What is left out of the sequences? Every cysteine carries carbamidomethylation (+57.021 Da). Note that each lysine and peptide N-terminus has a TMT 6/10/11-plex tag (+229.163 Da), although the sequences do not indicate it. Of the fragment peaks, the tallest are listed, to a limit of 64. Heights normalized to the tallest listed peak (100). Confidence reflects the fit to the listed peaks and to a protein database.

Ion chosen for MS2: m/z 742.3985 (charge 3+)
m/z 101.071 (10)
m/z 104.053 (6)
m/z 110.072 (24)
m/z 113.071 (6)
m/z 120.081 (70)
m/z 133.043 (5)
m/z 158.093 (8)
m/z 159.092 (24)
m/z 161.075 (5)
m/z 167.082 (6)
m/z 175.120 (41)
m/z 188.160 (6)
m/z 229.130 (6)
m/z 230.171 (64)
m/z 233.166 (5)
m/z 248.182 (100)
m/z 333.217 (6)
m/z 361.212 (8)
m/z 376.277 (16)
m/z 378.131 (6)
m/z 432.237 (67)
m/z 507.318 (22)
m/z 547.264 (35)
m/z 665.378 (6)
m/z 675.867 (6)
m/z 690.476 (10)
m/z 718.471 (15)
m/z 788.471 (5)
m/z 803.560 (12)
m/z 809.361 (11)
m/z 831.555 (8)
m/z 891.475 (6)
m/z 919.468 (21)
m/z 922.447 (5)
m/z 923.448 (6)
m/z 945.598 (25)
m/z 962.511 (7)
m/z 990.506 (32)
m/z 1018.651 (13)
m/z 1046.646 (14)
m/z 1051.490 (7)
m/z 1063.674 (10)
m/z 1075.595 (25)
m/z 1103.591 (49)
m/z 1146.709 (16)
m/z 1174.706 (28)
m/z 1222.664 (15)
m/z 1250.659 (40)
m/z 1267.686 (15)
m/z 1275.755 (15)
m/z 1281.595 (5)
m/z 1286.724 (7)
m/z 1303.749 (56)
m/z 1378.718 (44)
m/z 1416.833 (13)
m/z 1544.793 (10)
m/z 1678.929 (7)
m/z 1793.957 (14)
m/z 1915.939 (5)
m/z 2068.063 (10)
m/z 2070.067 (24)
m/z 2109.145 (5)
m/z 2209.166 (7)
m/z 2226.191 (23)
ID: MKLNTQEIFDDWAR - very high
Elemental formula: C94[13C]8H159N23[15N]2O28S | Bond coverage: 11 of 13 | Species: Homo sapiens | Order taken from the database: F9-D10, W12-A13
Explained peaks: {"imm. Q": 101.071, "imm. M": 104.053, "imm. F": 120.081, "y_1-NH3": 158.093, "imm. W": 159.092, "y_1": 175.120, "y_2-NH3": 229.130, "cleaved tag": 230.171, "a_1": 333.217, "b_1": 361.212, "int. FDD": 378.131, "y_3": 432.237, "y_4": 547.264, "a_2": 690.476, "b_2": 718.471, "a_3": 803.560, "y_6": 809.361, "b_3": 831.555, "y_7": 922.447, "b_4": 945.598, "a_5": 1018.651, "b_5": 1046.646, "y_8": 1051.490, "a_6": 1146.709, "b_6": 1174.706, "a_7": 1275.755, "b_7-NH3": 1286.724, "b_7": 1303.749, "b_8": 1416.833, "b_10": 1678.929, "b_11": 1793.957}

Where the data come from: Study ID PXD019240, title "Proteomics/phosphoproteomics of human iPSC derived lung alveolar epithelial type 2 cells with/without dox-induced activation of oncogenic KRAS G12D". The specimen is from Homo sapiens. Recorded for this sample: strain: iPSC line with NKX2-1 GFP and SFTPC tdTomato reporters; material: iPSC-derived alveolar epithelial type 2 cells; genotype: doxycycline-inducible KRAS G12D in AAVS1; extract: whole proteome; tmt mix: doxycycline vs vehicle. Enzyme: trypsin. Mass spectrometer: Q Exactive HF-X. These are deconvoluted peaks, so an ion of higher charge, the precursor included, can appear at its 1+ m/z.